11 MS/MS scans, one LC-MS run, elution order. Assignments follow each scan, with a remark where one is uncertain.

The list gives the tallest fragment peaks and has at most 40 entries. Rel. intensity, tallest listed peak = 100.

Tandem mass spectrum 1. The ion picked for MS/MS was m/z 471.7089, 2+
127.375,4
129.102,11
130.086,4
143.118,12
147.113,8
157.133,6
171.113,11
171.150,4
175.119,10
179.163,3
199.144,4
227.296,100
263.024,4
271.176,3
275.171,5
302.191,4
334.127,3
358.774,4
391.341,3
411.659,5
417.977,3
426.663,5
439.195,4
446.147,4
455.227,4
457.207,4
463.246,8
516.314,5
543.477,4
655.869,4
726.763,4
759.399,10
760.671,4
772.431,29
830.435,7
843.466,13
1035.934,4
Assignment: unassigned

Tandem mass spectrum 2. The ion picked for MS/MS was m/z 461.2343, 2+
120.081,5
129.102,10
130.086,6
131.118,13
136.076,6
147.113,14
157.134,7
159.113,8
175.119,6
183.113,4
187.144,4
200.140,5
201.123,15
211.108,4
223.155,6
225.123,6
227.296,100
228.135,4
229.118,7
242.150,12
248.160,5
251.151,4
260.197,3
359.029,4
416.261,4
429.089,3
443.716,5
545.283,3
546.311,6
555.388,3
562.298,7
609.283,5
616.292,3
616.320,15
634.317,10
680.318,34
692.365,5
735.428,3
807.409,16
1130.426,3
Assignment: LQAWM(+15.99)TR
Est. probability: 0.50
Not ruled out: none close
Peak labels: 680.318 is y5; 616.320 is y5-CH4SO; 242.150 is b2; 175.119 is y1; 225.123 is b2-NH3; 609.283 is y4; 545.283 is y4-CH4SO

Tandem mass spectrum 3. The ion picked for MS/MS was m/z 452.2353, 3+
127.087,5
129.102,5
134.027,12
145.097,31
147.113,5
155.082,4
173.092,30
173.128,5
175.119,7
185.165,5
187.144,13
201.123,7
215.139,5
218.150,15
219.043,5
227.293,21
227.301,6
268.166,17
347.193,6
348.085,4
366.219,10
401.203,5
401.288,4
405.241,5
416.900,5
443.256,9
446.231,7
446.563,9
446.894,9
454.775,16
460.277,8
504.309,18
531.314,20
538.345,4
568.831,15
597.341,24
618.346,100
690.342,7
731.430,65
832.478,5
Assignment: unknown
A peptide near this m/z would explain some peaks: ATISALEAK, charge 2, m/z 452.26; its peaks: 147.113 is y1; 173.092 is b2; 218.150 is y2; 347.193 is y3; 460.277 is y4; 531.314 is y5; 618.346 is y6; 731.430 is y7; 832.478 is y8

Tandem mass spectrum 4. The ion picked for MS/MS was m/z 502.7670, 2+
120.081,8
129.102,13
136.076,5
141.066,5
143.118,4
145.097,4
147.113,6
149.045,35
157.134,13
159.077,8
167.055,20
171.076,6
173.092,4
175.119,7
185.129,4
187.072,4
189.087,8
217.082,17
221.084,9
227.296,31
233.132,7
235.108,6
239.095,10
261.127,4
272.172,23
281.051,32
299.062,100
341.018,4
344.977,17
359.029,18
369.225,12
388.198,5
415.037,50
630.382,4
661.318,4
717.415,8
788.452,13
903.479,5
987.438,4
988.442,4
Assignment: TDASILQEK
Est. probability: 0.90
Not ruled out: none close
Molecular formula: C42H73N11O17
Intensity explained: 14%
Backbone bonds with an ion: 5 of 8
From protein: Dystrophin (DMD, P11532)
Peak labels: 217.082 is b2; 129.102 is y1-H2O; 788.452 is y7; 717.415 is y6; 189.087 is a2; 147.113 is y1; 903.479 is y8; 630.382 is y5

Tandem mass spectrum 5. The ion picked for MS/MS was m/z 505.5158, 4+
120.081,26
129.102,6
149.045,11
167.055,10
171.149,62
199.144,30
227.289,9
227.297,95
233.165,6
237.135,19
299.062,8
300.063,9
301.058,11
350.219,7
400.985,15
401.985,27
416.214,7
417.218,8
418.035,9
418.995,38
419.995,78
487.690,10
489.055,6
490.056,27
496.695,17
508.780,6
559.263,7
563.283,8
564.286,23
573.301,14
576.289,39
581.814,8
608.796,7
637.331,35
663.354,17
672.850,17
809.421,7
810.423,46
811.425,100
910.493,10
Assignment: VHLLSTDHLEQAVNTWR
Est. probability: 0.90
Not ruled out: none close
Molecular formula: C89H139N27O27
Intensity explained: 16%
Backbone bonds with an ion: 7 of 16
From protein: Hemicentin-1 (HMCN1, Q96RW7)
Peak labels: 576.289 is y4; 637.331 is b11(2+); 237.135 is b2; 672.850 is b12(2+); 573.301 is b10(2+); 350.219 is b3; 559.263 is y4-NH3; 508.780 is b9(2+)

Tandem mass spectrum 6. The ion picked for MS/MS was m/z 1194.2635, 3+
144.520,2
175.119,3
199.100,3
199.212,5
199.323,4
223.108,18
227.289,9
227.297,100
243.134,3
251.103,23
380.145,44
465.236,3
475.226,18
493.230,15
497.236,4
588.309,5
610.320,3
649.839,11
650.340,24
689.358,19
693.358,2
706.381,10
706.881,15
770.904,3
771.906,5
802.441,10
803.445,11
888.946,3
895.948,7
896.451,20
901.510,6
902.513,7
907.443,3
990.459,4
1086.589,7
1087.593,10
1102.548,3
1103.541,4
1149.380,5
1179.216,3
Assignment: no peptide assigned

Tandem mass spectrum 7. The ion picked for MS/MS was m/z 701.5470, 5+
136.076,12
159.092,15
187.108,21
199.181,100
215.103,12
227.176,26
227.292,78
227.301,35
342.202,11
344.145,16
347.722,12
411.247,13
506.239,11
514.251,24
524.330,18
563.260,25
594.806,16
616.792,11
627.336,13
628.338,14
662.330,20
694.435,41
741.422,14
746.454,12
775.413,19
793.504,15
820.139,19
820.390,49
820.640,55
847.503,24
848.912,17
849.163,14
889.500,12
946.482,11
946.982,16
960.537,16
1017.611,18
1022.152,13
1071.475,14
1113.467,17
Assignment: IIDVVQDHYVDWEQDM(+15.99)ERYPYVGILHVR
Est. probability: 0.90
Not ruled out: none close
Molecular formula: C159H235N41O47S
Intensity explained: 32%
Backbone bonds with an ion: 7 of 27
From protein: LEM domain-containing protein 2 (LEMD2, Q8NC56)
Peak labels: 199.181 is a2; 694.435 is y6; 227.176 is b2; 524.330 is y4; 946.982 is y15(2+) iso1; 793.504 is y7; 159.092 is Imm-W; 411.247 is y3; 347.722 is y6(2+); 136.076 is Imm-Y; 946.482 is y15(2+); 342.202 is b3

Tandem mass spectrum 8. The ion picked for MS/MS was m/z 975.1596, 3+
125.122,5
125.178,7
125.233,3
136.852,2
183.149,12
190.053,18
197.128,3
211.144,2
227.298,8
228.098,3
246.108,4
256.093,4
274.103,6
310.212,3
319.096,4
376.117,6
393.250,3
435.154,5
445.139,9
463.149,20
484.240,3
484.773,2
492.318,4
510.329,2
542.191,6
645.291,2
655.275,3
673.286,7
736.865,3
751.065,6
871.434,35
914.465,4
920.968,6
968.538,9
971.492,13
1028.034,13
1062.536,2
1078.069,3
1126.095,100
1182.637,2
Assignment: (+42.01)-M(+15.99)EGSPIPVLTVPTAPYEDQRPAGGGGLR
Est. probability: 0.90
Not ruled out: none close
Molecular formula: C127H203N35O42S
Intensity explained: 84%
Backbone bonds with an ion: 12 of 27
From protein: Phosphoglucomutase-like protein 5 (PGM5, Q15124)
Peak labels: 1126.095 is y22(2+); 871.434 is y17(2+); 463.149 is b4; 190.053 is b1; 1028.034 is y20(2+); 971.492 is y19(2+); 183.149 is internal PI-CO; 445.139 is b4-H2O; 968.538 is y10; 673.286 is b6; 542.191 is b5-H2O; 274.103 is internal EGS; 920.968 is y18(2+); 376.117 is b3; 435.154 is a4; 256.093 is internal EGS-H2O; 319.096 is b2; 736.865 is y14(2+); 655.275 is b6-H2O; 197.128 is internal PV; 310.212 is internal IPV; 510.329 is internal PVLTV; 645.291 is a6; 484.773 is y10(2+); 211.144 is internal PI; 1182.637 is y23(2+)

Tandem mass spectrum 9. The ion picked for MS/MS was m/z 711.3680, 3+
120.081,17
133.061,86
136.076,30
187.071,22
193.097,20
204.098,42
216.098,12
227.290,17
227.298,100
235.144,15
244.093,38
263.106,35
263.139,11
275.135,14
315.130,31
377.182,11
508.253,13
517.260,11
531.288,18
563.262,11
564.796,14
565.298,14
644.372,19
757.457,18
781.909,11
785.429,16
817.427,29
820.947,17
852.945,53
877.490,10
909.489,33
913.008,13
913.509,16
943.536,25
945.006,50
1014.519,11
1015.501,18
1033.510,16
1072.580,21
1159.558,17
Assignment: NEALAALLRDGETLEELM(+15.99)K
Est. probability: 0.90
Not ruled out: none close
Molecular formula: C90H154N24O33S
Intensity explained: 34%
Backbone bonds with an ion: 5 of 18
From protein: Plastin-3 (PLS3, P13797)
Peak labels: 852.945 is y15(2+); 945.006 is y17(2+); 244.093 is b2; 909.489 is y16(2+); 315.130 is b3; 817.427 is y14(2+); 820.947 is y15-CH4SO(2+); 913.509 is y17-CH4SO(2+) iso1; 785.429 is y14-CH4SO(2+); 913.008 is y17-CH4SO(2+); 216.098 is a2; 781.909 is y13(2+); 877.490 is y16-CH4SO(2+)
Probable second peptide in the scan: GYEEWLLNEIR, charge 2, m/z 711.36; its peaks: 531.288 is y4; 644.372 is y5; 757.457 is y6; 943.536 is y7; 1072.580 is y8

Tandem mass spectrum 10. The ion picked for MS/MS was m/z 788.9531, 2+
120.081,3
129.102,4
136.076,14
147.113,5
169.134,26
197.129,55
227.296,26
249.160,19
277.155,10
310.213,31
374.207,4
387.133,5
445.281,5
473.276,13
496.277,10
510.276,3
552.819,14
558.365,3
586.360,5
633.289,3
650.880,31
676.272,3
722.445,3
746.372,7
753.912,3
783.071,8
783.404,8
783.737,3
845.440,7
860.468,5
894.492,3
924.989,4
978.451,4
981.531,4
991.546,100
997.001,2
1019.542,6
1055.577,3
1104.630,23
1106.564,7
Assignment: unidentified

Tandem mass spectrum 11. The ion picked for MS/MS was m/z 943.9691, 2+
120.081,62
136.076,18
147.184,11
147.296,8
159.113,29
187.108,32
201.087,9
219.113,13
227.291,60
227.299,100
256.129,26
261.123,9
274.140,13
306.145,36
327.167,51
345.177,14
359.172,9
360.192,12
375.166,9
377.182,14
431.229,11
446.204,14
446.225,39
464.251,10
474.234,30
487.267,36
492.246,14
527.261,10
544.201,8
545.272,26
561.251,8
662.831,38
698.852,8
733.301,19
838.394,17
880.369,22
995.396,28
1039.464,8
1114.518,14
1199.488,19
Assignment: no peptide assigned

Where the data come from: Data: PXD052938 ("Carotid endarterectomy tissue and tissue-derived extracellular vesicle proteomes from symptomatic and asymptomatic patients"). The sample was sourced from Homo sapiens. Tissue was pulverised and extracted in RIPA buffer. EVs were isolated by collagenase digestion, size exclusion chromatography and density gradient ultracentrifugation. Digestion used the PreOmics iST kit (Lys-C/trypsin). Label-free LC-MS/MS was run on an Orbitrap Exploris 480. Protein digestion was performed with trypsin. Data were collected with HCD fragmentation on Orbitrap Exploris 480.